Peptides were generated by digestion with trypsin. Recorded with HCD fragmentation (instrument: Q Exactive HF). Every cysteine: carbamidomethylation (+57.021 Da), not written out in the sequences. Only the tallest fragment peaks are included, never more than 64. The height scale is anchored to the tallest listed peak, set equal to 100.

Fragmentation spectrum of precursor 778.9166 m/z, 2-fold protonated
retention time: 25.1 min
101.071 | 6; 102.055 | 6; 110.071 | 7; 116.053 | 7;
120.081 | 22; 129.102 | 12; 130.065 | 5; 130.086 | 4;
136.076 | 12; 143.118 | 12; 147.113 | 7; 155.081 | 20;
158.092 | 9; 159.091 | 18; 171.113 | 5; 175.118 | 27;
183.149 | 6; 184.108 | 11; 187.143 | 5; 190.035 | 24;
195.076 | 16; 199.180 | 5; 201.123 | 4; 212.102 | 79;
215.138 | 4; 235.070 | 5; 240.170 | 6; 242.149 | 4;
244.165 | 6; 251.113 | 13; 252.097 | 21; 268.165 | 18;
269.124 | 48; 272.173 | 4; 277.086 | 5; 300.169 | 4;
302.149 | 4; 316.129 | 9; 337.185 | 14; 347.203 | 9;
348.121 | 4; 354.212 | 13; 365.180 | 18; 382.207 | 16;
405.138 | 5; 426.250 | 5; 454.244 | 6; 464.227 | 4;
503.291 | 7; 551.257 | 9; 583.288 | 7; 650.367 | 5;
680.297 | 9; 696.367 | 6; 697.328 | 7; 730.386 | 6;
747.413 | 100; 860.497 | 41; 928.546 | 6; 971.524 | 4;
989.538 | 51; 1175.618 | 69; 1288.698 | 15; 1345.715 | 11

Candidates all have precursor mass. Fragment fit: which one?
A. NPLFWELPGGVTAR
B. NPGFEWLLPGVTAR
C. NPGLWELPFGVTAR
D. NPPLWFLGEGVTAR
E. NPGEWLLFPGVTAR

C fits best. Matches (b and y ions) = 5 for A, 7 for B, 13 for C, 5 for D and 10 for E.

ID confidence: secure
Fragment ions:
E immonium: 102.055
F immonium: 120.081
internal GL-CO: 143.118
internal PG: 155.081
y1-NH3: 158.092
W immonium: 159.091
internal GL: 171.113
y1: 175.118
a2: 184.108
b2-NH3: 195.076
internal VT: 201.123
b2: 212.102
b3-H2O: 251.113
b3-NH3: 252.097
internal PGL: 268.165
b3: 269.124
internal LW-CO: 272.173
internal LW: 300.169
internal PFG: 302.149
internal WE: 316.129
y3: 347.203
a4: 354.212
b4-NH3: 365.180
b4: 382.207
internal PGLW: 454.244
y5: 503.291
b5-NH3: 551.257
internal PGLWE: 583.288
b6-NH3: 680.297
internal PGLWEL: 696.367
b6: 697.328
y7-NH3: 730.386
y7: 747.413
y8: 860.497
y9-H2O: 971.524
y9: 989.538
y10: 1175.618
y11: 1288.698
y12: 1345.715